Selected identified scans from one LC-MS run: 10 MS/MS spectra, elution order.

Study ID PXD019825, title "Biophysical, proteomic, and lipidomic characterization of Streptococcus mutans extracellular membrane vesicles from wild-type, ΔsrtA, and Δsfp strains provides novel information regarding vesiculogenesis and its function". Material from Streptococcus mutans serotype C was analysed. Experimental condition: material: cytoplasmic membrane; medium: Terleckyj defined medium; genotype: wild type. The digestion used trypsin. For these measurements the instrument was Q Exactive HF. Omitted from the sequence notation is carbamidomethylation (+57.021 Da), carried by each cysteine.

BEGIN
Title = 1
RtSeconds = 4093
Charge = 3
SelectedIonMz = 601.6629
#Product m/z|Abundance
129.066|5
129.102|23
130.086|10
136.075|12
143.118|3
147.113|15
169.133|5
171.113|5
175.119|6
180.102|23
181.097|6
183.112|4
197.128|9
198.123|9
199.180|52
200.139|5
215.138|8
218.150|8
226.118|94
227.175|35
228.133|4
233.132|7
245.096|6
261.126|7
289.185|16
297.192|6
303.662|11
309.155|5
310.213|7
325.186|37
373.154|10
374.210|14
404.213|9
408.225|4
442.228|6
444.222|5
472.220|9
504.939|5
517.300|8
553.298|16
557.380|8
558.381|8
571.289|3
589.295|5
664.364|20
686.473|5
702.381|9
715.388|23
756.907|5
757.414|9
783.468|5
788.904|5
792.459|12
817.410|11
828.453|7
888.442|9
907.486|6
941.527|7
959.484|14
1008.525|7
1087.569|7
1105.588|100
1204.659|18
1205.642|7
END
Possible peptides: {"LLM[+15.9949]PQVPTDKFIDAAK": "99%"}
Chemical formula: C82H135N19O24S | Cleavages seen: 13 of 15 | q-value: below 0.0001 | Protein's organism: Streptococcus mutans
Matched peaks: 129.102: y1-H2O, 130.086: y1-NH3, 147.113: y1, 169.133: int VP-CO, 197.128: int VP, 198.123: int PQ-CO, 199.180: a2, 200.139: y2-H2O, 218.150: y2, 226.118: int PQ, 227.175: b2, 228.133: int QV, 233.132: int LM[+15.9949]-CO, 245.096: int M[+15.9949]P, 261.126: int LM[+15.9949], 289.185: y3, 310.213: b3-CH4SO, 325.186: int PQV, 373.154: int M[+15.9949]PQ, 374.210: b3, 404.213: y4, 442.228: int PTDK, 472.220: int M[+15.9949]PQV, 517.300: y5, 553.298: y10 2+, 589.295: int PTDKF, 664.364: y6, 702.381: int PTDKFI, 715.388: y13 2+, 756.907: y14-CH4SO 2+, 757.414: y14-CH4SO 2+ isotope, 788.904: y14 2+, 792.459: y7, 907.486: y8, 1008.525: y9, 1087.569: y10-H2O, 1105.588: y10, 1204.659: y11

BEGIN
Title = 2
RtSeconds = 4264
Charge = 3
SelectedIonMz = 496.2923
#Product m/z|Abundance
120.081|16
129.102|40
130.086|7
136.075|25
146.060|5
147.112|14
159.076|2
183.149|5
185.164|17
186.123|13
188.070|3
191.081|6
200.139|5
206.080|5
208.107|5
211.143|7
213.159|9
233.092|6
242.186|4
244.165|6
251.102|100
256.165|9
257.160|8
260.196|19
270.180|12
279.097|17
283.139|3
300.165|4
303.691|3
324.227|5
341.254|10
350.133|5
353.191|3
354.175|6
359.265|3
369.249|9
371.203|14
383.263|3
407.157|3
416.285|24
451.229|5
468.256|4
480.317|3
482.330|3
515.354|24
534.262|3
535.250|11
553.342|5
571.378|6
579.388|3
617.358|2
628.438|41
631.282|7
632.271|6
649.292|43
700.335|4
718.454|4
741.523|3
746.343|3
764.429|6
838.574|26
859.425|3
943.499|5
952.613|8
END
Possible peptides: {"DYAGKNPLLVGVLK": "99%"}
Chemical formula: C69H115N17O19 | Cleavages seen: 12 of 13 | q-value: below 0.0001 | Protein's organism: Streptococcus mutans
Matched peaks: 129.102: y1-H2O, 130.086: y1-NH3, 136.075: Imm-Y, 147.112: y1, 183.149: int PL-CO, 185.164: int LV-CO, 186.123: int GK, 211.143: int PL, 213.159: int LV, 242.186: y2-H2O, 251.102: a2, 256.165: int VGV, 257.160: int AGK, 260.196: y2, 270.180: int LVG, 279.097: b2, 300.165: int GKN, 324.227: int PLL, 341.254: y3-H2O, 350.133: b3, 359.265: y3, 369.249: int LVGV, 371.203: int AGKN, 383.263: int LLVG, 407.157: b4, 416.285: y4, 480.317: int PLLVG, 515.354: y5, 535.250: b5, 579.388: int PLLVGV, 628.438: y6, 631.282: b6-H2O, 632.271: b6-NH3, 649.292: b6, 741.523: y7, 746.343: b7, 838.574: y8, 859.425: b8, 952.613: y9

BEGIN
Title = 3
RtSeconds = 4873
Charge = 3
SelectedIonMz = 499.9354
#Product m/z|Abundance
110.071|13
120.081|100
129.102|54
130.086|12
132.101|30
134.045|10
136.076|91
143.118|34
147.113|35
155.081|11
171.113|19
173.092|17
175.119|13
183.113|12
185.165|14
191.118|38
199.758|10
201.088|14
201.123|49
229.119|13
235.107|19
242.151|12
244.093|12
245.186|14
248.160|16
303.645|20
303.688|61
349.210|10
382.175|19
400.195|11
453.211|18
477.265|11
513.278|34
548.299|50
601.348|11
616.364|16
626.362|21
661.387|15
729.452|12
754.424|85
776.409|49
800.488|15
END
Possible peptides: {"AFYAVAVDLAQTTK": "98%"}
Chemical formula: C69H108N16O21 | Cleavages seen: 9 of 13 | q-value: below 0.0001 | Protein's organism: Streptococcus mutans
Matched peaks: 120.081: Imm-F, 129.102: y1-H2O, 130.086: y1-NH3, 136.076: Imm-Y, 143.118: int AV-CO, 147.113: y1, 171.113: int AV, 191.118: a2, 201.123: int DL-CO, 229.119: int DL, 235.107: int YA, 242.151: int AVA, 248.160: y2, 349.210: y3, 382.175: b3, 453.211: b4, 477.265: y4, 548.299: y5, 661.387: y6, 776.409: y7

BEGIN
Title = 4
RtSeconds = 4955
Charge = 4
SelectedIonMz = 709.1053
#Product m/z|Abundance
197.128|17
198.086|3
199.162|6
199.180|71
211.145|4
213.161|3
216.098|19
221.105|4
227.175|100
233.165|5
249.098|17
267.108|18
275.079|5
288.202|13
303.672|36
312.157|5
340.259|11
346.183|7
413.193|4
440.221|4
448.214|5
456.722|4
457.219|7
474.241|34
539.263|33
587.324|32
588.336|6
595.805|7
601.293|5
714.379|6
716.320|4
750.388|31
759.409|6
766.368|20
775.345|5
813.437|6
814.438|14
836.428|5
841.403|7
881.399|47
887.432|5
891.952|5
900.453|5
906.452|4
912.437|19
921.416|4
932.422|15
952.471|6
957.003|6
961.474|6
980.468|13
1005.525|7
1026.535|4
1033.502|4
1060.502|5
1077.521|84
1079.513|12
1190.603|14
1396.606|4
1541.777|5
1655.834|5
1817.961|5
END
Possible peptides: {"EHPVENSQLQNDRLFLYYLQNGR": "90%"}
Chemical formula: C125H189N37O39 | Cleavages seen: 9 of 22 | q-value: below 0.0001 | Protein's organism: Streptococcus mutans
Matched peaks: 249.098: b2-H2O, 267.108: b2, 346.183: y3, 457.219: y4-NH3, 474.241: y4, 587.324: y5, 750.388: y6, 836.428: y13 2+, 891.952: y14-NH3 2+, 900.453: y14 2+, 952.471: b16-NH3 2+, 957.003: y15 2+, 1026.535: y8, 1033.502: b17-H2O 2+

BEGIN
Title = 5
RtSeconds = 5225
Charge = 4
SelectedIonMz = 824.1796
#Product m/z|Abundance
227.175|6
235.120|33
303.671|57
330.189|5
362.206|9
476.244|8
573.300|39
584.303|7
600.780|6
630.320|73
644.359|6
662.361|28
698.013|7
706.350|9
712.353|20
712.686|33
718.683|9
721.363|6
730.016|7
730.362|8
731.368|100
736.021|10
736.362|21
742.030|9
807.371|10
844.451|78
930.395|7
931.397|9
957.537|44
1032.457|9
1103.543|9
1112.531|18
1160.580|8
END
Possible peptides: {"HPLLSNPIANDLHFEHDTTAILITGPNTGGK": "90%"}
Chemical formula: C146H229N41O46 | Cleavages seen: 10 of 30 | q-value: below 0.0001 | Protein's organism: Streptococcus mutans
Matched peaks: 227.175: int LL, 235.120: b2, 330.189: b3-H2O, 362.206: y4, 476.244: y5, 573.300: y6, 630.320: y7, 644.359: b6-H2O, 662.361: b6, 731.368: y8, 742.030: b20 3+, 844.451: y9, 957.537: y10, 1103.543: b20-H2O 2+, 1112.531: b20 2+, 1160.580: b21-NH3 2+

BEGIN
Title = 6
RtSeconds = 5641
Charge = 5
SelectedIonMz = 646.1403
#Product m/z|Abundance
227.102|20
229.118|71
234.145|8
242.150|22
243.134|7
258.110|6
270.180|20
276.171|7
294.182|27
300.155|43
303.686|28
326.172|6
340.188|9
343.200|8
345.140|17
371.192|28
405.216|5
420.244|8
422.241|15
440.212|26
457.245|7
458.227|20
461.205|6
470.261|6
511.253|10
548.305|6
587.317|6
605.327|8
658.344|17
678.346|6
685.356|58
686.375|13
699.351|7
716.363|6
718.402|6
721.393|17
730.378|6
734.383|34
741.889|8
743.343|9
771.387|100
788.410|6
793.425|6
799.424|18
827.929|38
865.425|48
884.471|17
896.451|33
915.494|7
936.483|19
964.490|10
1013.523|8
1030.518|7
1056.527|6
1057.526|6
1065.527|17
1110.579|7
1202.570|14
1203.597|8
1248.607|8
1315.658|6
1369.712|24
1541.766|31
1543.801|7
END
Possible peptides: {"FKDITLPIRPQEFSNSDKTIPNLDYFK": "90%"}
Chemical formula: C149H228N36O44 | Cleavages seen: 7 of 26 | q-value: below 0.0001 | Protein's organism: Streptococcus mutans
Matched peaks: 276.171: b2, 294.182: y2, 440.212: y3-NH3, 457.245: y3, 587.317: b5-H2O, 605.327: b5, 685.356: y5, 896.451: y7, 1110.579: y9

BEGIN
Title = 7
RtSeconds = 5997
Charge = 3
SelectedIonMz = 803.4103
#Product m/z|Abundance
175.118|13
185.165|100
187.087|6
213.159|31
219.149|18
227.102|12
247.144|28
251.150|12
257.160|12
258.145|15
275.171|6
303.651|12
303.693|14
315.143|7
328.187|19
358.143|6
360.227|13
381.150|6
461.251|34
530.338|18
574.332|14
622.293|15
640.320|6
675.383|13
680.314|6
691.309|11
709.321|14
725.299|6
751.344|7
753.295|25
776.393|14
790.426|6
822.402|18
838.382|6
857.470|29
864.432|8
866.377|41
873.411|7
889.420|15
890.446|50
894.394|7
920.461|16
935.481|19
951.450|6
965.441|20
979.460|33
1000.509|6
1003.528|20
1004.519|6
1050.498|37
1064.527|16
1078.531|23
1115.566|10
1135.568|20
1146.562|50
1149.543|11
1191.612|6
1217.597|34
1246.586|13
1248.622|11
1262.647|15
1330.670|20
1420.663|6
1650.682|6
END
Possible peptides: {"IVDAWNEHLIAPEMNTLWQK": "99%"}
Chemical formula: C110H166N28O31S | Cleavages seen: 11 of 19 | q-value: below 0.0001
Matched peaks: 185.165: a2, 213.159: b2, 257.160: y2-H2O, 258.145: y2-NH3, 275.171: y2, 328.187: b3, 358.143: int PEM, 381.150: int NEH, 461.251: y3, 574.332: y4, 675.383: y5, 920.461: y7, 965.441: b8, 1078.531: b9, 1146.562: y9, 1191.612: b10, 1217.597: y10, 1262.647: b11, 1330.670: y11
Likely also present: AANDHLSILEAWSDNDTPYLHDDGDNMINMDNKLR (5+, m/z 803.57): 175.118: y1, 530.338: y4, 622.293: b6, 709.321: b7, 890.446: y7, 1003.528: y8, 1064.527: b10, 1135.568: b11, 1248.622: y10, 1420.663: y12

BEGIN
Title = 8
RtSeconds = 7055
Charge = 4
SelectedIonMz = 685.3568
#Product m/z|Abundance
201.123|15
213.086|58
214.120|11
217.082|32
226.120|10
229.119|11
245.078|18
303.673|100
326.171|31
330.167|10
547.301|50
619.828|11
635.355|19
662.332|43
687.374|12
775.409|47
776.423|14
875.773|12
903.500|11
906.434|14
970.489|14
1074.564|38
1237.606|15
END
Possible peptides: {"IPDLTFIKDESIEYGNKIDQMLR": "90%"}
Chemical formula: C122H196N30O39S | Cleavages seen: 8 of 22 | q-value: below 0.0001 | Protein's organism: Streptococcus mutans
Matched peaks: 201.123: int SI, 213.086: int PD, 217.082: int ES, 229.119: int DL, 245.078: int DE, 326.171: b3, 330.167: int DLT, 547.301: y4, 662.332: y5, 687.374: b6, 775.409: y6, 875.773: y22 3+, 903.500: y7, 1074.564: y9

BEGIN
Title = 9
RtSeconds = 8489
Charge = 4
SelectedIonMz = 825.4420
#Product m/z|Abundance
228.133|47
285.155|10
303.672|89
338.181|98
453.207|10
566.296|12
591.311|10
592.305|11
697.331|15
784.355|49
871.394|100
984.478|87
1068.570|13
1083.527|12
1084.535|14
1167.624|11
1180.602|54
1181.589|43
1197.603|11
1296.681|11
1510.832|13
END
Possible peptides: {"NIGPAGVTIVIVREDLLNDEPVLSSMLDYR": "90%"}
Chemical formula: C145H240N38O47S | Cleavages seen: 10 of 29 | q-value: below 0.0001 | Protein's organism: Streptococcus mutans
Matched peaks: 228.133: b2, 285.155: b3, 338.181: y2, 453.207: y3, 566.296: y4, 592.305: b7-NH3, 697.331: y5, 784.355: y6, 871.394: y7, 984.478: y8, 1180.602: y10

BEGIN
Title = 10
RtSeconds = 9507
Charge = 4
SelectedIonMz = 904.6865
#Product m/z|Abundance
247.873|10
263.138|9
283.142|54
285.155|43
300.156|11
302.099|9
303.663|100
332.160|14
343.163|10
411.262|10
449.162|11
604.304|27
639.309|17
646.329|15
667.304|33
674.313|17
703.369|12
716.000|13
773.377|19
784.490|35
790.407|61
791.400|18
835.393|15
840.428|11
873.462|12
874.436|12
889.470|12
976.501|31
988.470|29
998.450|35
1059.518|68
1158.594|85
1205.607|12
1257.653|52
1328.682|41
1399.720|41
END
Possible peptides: {"YFGGEIPAYVENVTDFDADLAAVVADNLAQYHK": "90%"}
Chemical formula: C165H239N39O53 | Cleavages seen: 11 of 32 | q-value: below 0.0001 | Protein's organism: Streptococcus mutans
Matched peaks: 263.138: int YV, 283.142: a2, 300.156: int GEI, 302.099: int DAD, 332.160: int PAY, 449.162: int DFDA, 639.309: a6, 646.329: y5, 667.304: b6, 674.313: int PAYVEN, 835.393: b8, 873.462: y7, 988.470: y8, 998.450: b9, 1059.518: y9, 1158.594: y10, 1257.653: y11, 1328.682: y12, 1399.720: y13